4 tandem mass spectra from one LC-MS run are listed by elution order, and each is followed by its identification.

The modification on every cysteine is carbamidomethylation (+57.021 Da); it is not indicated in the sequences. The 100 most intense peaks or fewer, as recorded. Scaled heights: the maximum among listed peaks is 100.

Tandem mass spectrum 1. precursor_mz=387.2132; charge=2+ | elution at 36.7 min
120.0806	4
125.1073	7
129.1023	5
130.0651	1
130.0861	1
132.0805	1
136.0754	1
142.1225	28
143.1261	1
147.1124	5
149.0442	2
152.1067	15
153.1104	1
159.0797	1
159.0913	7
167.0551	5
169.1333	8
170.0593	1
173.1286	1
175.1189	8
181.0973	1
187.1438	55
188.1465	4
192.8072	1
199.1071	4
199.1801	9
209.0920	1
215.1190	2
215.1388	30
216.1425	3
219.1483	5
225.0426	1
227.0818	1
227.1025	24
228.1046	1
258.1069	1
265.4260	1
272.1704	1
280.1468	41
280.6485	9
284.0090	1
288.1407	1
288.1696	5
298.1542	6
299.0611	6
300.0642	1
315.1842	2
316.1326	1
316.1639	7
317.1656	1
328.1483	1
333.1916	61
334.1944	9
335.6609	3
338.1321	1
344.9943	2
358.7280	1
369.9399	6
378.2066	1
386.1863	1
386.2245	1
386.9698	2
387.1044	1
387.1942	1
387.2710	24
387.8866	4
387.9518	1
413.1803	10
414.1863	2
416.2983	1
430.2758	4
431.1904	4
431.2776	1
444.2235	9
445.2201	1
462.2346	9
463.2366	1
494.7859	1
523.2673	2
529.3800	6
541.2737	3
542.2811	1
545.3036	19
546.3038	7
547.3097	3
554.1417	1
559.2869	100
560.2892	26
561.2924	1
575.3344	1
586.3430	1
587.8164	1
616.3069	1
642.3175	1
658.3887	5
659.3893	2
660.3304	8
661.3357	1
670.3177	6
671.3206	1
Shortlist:
1) LTPEWK	99%
Share of listed intensity explained: 65%
Taxon: Homo sapiens
Peak labels: 129.10 y1-H2O | 130.09 y1-NH3 | 147.11 y1 | 159.09 Imm-W | 181.10 internal TP-H2O | 187.14 a2 | 188.15 a2 13C | 199.11 internal TP | 209.09 internal PE-H2O | 215.14 b2 | 216.14 b2 13C | 227.10 internal PE | 228.10 internal PE 13C | 280.15 y4++ | 280.65 y4++ 13C | 316.16 y2-NH3 | 317.17 y2-NH3 13C | 328.15 internal TPE | 333.19 y2 | 334.19 y2 13C | 378.21 prec-H2O++ | 413.18 internal PEW | 414.19 internal PEW 13C | 444.22 y3-H2O | 462.23 y3 | 463.24 y3 13C | 541.27 y4-H2O | 542.28 y4-H2O 13C | 559.29 y4 | 560.29 y4 13C | 561.29 y4 13C2 | 642.32 y5-H2O | 660.33 y5 | 661.34 y5 13C

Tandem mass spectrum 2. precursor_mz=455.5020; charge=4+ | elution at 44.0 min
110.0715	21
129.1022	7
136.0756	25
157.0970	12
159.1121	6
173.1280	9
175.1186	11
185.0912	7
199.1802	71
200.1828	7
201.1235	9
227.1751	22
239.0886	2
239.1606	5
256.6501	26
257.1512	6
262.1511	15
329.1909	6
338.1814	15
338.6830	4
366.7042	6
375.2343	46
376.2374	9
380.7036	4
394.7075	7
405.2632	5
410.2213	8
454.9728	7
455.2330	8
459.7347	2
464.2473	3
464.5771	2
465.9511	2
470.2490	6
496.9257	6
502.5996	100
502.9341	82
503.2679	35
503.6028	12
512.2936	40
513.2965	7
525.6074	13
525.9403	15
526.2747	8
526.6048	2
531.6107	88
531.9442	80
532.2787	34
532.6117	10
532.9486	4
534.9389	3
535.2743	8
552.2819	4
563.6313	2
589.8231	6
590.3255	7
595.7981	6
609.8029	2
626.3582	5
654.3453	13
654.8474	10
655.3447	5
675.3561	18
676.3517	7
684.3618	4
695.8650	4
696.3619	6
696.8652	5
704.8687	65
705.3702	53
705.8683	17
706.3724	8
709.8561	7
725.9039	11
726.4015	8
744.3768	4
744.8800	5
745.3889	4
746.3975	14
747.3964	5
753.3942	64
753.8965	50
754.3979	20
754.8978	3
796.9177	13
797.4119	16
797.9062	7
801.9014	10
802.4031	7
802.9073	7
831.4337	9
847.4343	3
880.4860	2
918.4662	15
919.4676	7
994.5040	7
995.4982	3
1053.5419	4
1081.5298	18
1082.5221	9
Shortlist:
1) LLSPTERLYAYHLSR	99%
Share of listed intensity explained: 77%
Taxon: Homo sapiens
Peak labels: 110.07 Imm-H | 136.08 Imm-Y | 157.10 internal SP-CO | 173.13 internal LS-CO | 175.12 y1 | 185.09 internal SP | 199.18 a2 | 200.18 a2 13C | 201.12 internal LS | 227.18 b2 | 256.65 y4++ | 257.15 y4++ 13C | 262.15 y2 | 338.18 y5++ | 338.68 y5++ 13C | 375.23 y3 | 376.24 y3 13C | 470.25 y11+++ | 502.60 y12+++ | 502.93 y12+++ 13C | 503.27 y12+++ 13C2 | 503.60 y12+++ 13C3 | 512.29 y4 | 513.30 y4 13C | 531.61 y13+++ | 531.94 y13+++ 13C | 532.28 y13+++ 13C2 | 532.61 y13+++ 13C3 | 589.82 y9++ | 590.33 y9++ 13C | 675.36 y5 | 695.87 y11-H2O++ | 696.36 y11-NH3++ | 696.87 y11-NH3++ 13C | 704.87 y11++ | 705.37 y11++ 13C | 705.87 y11++ 13C2 | 706.37 y11++ 13C3 | 744.88 y12-NH3++ | 746.40 y6 | 747.40 y6 13C | 753.39 y12++ | 753.90 y12++ 13C | 754.40 y12++ 13C2 | 754.90 y12++ 13C3 | 796.92 y13++

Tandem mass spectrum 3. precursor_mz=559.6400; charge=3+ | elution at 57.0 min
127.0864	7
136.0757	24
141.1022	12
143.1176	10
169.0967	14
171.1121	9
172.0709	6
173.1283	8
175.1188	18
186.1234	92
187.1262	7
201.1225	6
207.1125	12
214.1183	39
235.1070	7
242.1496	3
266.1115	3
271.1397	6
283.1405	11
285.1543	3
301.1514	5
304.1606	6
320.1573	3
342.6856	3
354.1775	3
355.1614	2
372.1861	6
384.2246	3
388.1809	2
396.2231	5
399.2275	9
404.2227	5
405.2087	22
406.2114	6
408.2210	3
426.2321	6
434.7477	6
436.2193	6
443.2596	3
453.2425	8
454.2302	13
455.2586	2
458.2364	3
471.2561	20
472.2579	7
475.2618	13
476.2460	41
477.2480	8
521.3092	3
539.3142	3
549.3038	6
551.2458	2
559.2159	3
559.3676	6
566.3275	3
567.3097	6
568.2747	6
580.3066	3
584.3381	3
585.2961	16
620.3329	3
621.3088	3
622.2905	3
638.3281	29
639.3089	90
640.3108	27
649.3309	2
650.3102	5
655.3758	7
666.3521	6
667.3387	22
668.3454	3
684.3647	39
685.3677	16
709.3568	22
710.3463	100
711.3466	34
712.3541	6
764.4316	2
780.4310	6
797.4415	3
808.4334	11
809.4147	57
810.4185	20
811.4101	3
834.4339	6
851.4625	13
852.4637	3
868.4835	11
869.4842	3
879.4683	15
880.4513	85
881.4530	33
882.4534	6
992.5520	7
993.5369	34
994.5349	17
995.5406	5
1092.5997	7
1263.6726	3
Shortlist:
1) NVSLGNVLAVAYATQ[Deamidated]R	90%
Share of listed intensity explained: 81%
Taxon: Homo sapiens
Peak labels: 136.08 Imm-Y | 143.12 internal LG-CO | 171.11 internal LG | 172.07 internal GN | 173.13 internal SL-CO | 175.12 y1 | 186.12 a2 | 187.13 a2 13C | 201.12 internal SL | 207.11 internal AY-CO | 214.12 b2 | 235.11 internal AY | 242.15 internal AVA | 271.14 internal GNV | 283.14 b3-H2O | 285.15 internal LGN | 301.15 b3 | 304.16 y2 | 320.16 y5++ | 372.19 internal SLGN | 384.22 internal LGNV | 388.18 y3-NH3 | 396.22 b4-H2O | 405.21 y3 | 406.21 y3 13C | 443.26 a5 | 453.24 b5-H2O | 454.23 b5-NH3 | 458.24 y4-H2O | 471.26 b5 | 472.26 b5 13C | 476.25 y4 | 477.25 y4 13C | 568.27 b6-NH3 | 585.30 b6 | 639.31 y5 | 640.31 y5 13C | 666.35 b7-H2O | 667.34 b7-NH3 | 668.35 b7-NH3 13C | 684.36 b7 | 685.37 b7 13C | 710.35 y6 | 711.35 y6 13C | 712.35 y6 13C2 | 780.43 b8-NH3 | 797.44 b8 | 809.41 y7 | 810.42 y7 13C | 851.46 b9-NH3 | 852.46 b9-NH3 13C | 868.48 b9 | 869.48 b9 13C | 880.45 y8 | 881.45 y8 13C | 882.45 y8 13C2 | 993.54 y9 | 994.53 y9 13C | 995.54 y9 13C2 | 1092.60 y10 | 1263.67 y12

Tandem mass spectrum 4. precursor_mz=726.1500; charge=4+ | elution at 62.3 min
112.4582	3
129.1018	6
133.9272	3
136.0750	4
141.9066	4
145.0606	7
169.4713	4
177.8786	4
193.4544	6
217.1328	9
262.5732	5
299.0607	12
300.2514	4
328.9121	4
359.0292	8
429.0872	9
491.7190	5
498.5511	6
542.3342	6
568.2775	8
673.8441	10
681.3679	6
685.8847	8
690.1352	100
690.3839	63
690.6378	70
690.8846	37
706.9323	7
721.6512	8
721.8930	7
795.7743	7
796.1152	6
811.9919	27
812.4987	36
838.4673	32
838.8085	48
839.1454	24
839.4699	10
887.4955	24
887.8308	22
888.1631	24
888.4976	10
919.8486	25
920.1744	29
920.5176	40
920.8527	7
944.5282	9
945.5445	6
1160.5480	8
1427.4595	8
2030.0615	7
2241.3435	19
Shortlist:
1) GSPFQVTRGDYAPILQKVVEQLEKAK	90%
Share of listed intensity explained: 70%
Taxon: Homo sapiens
Peak labels: 129.10 y1-H2O | 136.08 Imm-Y | 145.06 b2 | 690.14 y24++++ | 690.38 y24++++ 13C | 690.64 y24++++ 13C2 | 690.88 y24++++ 13C3 | 706.93 y12++ | 721.65 prec-H2O++++ | 721.89 prec-NH3++++ | 795.77 y21+++ | 796.12 y21+++ 13C | 811.99 y14++ | 812.50 y14++ 13C | 838.47 y22+++ | 838.81 y22+++ 13C | 839.15 y22+++ 13C2 | 887.50 y23+++ | 887.83 y23+++ 13C | 888.16 y23+++ 13C2 | 888.50 y23+++ 13C3 | 919.85 y24+++ | 944.53 y8

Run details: Taxonomy: Homo sapiens. Peptides were produced with trypsin as the protease. Precursor fragmentation: HCD.